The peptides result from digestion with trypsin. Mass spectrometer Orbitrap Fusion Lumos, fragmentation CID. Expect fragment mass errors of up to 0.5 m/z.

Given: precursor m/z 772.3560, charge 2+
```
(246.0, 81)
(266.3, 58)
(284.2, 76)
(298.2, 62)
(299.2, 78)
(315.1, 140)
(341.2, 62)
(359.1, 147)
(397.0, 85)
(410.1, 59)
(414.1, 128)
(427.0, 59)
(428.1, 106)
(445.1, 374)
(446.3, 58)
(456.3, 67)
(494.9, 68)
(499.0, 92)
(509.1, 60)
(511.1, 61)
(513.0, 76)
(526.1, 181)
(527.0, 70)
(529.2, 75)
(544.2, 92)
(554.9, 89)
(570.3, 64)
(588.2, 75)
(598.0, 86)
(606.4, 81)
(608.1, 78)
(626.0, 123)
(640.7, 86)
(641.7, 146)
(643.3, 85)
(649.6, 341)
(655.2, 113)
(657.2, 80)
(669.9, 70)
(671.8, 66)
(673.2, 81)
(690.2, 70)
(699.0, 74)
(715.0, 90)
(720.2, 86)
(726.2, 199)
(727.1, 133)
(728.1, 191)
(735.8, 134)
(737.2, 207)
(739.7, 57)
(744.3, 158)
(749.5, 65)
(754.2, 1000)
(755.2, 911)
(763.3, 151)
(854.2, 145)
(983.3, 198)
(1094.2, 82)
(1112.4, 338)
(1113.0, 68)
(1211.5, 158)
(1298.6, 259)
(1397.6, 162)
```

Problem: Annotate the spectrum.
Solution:
- 284.2: y2
- 397.0: y3
- 526.1: y4
- 655.2: y5
- 726.2: y6
- 854.2: y7
- 428.1: y7^2
- 983.3: y8
- 1112.4: y9
- 1211.5: y10
- 606.4: y10^2
- 1298.6: y11
- 649.6: y11^2
- 246.0: b2
- 690.2: b6
- 1397.6: b12
- 509.1: y4-NH3
- 640.7: y11-H2O^2
- 315.1: b3-H2O
- 414.1: b4-H2O
- 544.2: b5-NH3
- 673.2: b6-NH3
- 763.3: precursor-H2O^2
- 527.0: y4+i

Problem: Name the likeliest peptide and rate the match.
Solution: NMSVEEQAEEIHK (confidence 99%)

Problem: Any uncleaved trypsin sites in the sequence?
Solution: Missed cleavages: none.